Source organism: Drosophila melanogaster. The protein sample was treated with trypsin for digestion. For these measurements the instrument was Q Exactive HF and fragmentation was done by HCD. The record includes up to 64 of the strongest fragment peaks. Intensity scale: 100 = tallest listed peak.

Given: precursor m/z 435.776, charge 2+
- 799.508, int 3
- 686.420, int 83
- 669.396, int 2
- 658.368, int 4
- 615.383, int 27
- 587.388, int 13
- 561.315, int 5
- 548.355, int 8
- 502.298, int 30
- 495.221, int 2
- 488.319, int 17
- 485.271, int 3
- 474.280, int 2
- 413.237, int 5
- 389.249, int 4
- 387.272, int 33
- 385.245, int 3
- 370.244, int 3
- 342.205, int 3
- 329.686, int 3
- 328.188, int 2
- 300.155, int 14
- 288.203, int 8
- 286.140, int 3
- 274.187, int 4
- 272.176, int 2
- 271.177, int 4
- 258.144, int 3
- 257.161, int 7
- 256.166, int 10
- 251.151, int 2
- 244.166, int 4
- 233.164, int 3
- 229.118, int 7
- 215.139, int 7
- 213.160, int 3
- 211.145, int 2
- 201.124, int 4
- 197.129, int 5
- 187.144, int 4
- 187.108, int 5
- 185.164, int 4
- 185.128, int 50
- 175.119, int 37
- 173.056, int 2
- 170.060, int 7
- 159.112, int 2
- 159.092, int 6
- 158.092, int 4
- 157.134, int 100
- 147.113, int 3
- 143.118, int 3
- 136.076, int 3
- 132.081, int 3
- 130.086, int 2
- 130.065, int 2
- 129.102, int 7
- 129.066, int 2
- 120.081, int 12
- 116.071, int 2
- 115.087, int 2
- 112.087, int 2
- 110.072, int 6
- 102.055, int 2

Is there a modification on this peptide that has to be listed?
No reportable modification.

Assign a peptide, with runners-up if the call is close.
ALALDLVR (prob. 0.99)

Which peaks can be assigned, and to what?
y1 175.119; y2 274.187; y3 387.272; y4 502.298; y5 615.383; y6 686.420; y7 799.508; b2 185.128; b3 256.166; y1-NH3 158.092; y2-NH3 257.161; y3-NH3 370.244; y4-NH3 485.271; y6-NH3 669.396; a2 157.134; int LV-CO 185.164; int LD-CO 201.124; int LV 213.160; int LD 229.118; int ALD 300.155; int DLV 328.188; int LDL 342.205; int LALD 413.237; Imm-R-NH3 112.087

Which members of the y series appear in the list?
y1, y2, y3, y4, y5, y6 and y7.

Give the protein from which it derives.
26S proteasome non-ATPase regulatory subunit 13 (Rpn9, Q7KMP8), residues 319 to 326 (shared; other genes: 1).

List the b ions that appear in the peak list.
b2 and b3.